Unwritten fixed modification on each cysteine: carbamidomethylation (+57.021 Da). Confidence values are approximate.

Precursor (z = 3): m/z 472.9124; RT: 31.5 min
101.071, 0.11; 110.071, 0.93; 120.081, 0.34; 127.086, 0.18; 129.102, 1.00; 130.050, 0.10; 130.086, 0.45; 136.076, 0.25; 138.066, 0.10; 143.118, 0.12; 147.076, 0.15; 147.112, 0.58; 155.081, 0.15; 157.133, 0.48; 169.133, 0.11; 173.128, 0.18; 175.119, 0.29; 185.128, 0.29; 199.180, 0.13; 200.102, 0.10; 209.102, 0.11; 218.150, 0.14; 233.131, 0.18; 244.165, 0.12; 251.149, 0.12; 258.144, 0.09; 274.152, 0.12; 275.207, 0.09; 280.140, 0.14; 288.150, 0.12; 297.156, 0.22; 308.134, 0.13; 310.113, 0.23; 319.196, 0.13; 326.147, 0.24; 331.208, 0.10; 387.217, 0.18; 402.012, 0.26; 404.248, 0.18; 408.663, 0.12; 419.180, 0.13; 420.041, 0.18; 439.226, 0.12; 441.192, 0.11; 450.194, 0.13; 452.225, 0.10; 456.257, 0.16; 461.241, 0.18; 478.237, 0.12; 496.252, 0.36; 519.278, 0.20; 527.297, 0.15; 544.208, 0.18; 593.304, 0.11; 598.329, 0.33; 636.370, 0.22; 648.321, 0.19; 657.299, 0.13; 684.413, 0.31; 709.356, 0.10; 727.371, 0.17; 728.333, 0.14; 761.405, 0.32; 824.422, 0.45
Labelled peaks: 147.112 -> y1+ +K | 319.196 -> y3+ +AT | 456.257 -> y4+ +H | 527.297 -> y5+ +A | 598.329 -> y6+ +A | 727.371 -> y7+ +E | 824.422 -> y8+ +P | 461.241 -> y9++ +P | 326.147 -> b3+ +TSH | 439.226 -> b4+ +L | 496.252 -> b5+ +G | 593.304 -> b6+ +P | 297.156 -> b6++ | 129.102 -> y1-H2O+ | 130.086 -> y1-NH3+ | 709.356 -> y7-H2O+ | 308.134 -> b3-H2O+ | 478.237 -> b5-H2O+ | 288.150 -> b6-H2O++ | 280.140 -> internal-AAH | 110.071 -> Imm-H
Best match: TSHLGPPEAAHATK
Match confidence: 99%
Other candidates: none found
Mods: none
Mass error: -0.3 ppm
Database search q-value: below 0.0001
Source protein: Ankyrin repeat and SAM domain-containing protein 6 (Anks6, Q6GQX6)
Residues: 498-511
Organism: Mus musculus
Precursor neutral mass: 1415.715 Da
Stretches of unproven order: T1-H3, A12-T13

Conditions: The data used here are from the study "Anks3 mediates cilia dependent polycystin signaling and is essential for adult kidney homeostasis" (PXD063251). Species of origin: Mus musculus. The study asks how Anks3 mediates cilia-dependent polycystin signaling in the kidney. Anks3 was immunoprecipitated from primary kidney cell cultures of an inducible Pkd1 conditional mouse line, with (Pkd1 knockout) or without (wild type) in vitro doxycycline induction, three mice each. The Anks3 interactors and phosphorylation changes were compared by label-free proteomics. Recorded for this sample: strain: Pkd1 flox/flox; Pax8rtTA; TetOCre; material: primary kidney cell culture; extract: anti-Anks3 immunoprecipitate, 75 kDa gel band. Digestion of the proteins employed trypsin. Mass spectrometer used: Q Exactive Plus.